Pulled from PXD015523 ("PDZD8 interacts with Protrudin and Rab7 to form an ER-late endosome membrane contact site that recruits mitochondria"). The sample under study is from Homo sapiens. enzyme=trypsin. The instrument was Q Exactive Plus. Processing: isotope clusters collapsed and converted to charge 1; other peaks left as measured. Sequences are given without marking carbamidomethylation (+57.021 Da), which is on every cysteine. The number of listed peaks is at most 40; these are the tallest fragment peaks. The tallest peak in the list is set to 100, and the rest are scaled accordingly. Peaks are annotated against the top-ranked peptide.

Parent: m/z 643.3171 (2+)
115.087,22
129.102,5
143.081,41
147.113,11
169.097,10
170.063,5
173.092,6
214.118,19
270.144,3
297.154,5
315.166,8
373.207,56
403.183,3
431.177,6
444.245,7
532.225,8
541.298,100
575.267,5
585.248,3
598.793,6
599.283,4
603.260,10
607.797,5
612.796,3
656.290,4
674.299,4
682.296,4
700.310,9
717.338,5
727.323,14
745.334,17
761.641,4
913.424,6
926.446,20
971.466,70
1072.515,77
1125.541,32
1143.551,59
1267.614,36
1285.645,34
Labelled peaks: no ion series assigned
Sequences that fit: not identified